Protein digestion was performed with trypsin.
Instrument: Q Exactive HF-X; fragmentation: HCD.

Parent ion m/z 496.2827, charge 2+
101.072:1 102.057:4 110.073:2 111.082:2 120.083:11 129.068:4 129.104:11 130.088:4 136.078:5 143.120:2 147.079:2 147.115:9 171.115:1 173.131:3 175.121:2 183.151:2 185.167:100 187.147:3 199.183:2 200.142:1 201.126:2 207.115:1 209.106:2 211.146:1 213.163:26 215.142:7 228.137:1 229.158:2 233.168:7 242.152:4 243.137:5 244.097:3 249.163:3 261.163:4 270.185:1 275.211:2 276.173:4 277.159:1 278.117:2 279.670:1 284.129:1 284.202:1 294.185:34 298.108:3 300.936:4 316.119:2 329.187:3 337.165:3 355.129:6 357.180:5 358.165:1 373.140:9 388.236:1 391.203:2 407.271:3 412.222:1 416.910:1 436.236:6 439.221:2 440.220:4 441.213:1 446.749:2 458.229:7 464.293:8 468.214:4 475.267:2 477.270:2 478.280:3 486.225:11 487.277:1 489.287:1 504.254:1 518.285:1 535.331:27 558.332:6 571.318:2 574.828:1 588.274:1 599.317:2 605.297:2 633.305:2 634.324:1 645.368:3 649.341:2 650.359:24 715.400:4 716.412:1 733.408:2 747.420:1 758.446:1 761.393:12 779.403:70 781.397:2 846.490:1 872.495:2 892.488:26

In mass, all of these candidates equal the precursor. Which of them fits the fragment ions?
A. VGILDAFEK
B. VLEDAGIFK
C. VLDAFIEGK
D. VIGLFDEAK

Result: B, VLEDAGIFK. Matched b and y ion counts: 5 for A, 10 for B, 5 for C and 7 for D.

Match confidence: very strong, 99%
Peak assignments: 147.12: y1 +K, 294.19: y2 +F, 407.27: y3 +I, 464.29: y4 +G, 535.33: y5 +A, 650.36: y6 +D, 779.40: y7 +E, 892.49: y8 +L, 446.75: y8^2, 213.16: b2 +VL, 129.10: y1-H2O, 130.09: y1-NH3, 276.17: y2-H2O, 277.16: y2-NH3, 761.39: y7-H2O, 439.22: b4-H2O, 185.17: a2, 487.28: prec-H2O^2, 101.07: AG-CO internal, 129.07: AG internal, 143.12: GI-CO internal, 171.12: GI internal, 215.14: LE-CO internal, 233.17: IF-CO internal, 242.15: AGI internal, 243.14: LE internal, 244.10: DAG internal, 261.16: IF internal, 298.11: EDA-H2O internal, 316.12: EDA internal, 357.18: DAGI internal, 358.17: LED internal, 373.14: EDAG internal, 102.06: Imm-E, 120.08: Imm-F